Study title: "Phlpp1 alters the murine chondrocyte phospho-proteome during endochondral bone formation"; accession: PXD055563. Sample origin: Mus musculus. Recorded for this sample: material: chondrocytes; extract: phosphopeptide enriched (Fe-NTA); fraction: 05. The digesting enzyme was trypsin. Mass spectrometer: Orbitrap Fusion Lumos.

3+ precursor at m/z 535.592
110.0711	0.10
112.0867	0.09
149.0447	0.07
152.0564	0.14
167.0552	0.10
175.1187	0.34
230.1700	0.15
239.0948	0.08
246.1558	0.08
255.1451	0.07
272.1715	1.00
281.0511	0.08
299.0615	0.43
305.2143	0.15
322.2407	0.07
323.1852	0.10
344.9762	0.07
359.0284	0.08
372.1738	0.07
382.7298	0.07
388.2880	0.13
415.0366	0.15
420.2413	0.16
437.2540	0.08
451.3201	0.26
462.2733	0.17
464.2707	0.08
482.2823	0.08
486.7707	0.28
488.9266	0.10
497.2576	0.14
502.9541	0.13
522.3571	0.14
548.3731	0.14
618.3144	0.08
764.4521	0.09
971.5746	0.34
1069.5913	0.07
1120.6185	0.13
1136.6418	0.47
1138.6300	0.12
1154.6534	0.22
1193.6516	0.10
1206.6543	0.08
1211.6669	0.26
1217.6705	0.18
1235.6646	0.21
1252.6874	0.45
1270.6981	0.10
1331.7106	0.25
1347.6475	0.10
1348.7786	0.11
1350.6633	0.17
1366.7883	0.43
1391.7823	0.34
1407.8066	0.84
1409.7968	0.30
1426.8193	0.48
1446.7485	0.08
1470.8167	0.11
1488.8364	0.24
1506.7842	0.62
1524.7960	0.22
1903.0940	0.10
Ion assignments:
175.1187 → y1
272.1715 → y2
420.2413 → b1
372.1738 → b3^2
255.1451 → y2-NH3
764.4521 → y7-H3PO4
382.7298 → y7-H3PO4^2
323.1852 → b3-H3PO4^2
618.3144 → b8-H3PO4^2
112.0867 → imm. R-NH3
305.2143 → tag ion
Call: [TMTpro]-DRS[Phospho]PIRGS[Phospho]PR
Estimated probability: 0.90
Modified residues: a TMTpro tag on the N-terminus, phosphorylation on S3 and phosphorylation on S8
Elemental formula: C54[13C]7H108N20[15N]2O24P2
Calculated mass: 1603.7558 Da
Matched intensity: 17%
Protein match: Nuclear receptor coactivator 5 (Ncoa5, Q91W39)
Residues: 27-36
Organism: Mus musculus
Measured neutral mass: 1603.754 Da
Stretches of unproven order: R2-S3, P4-S8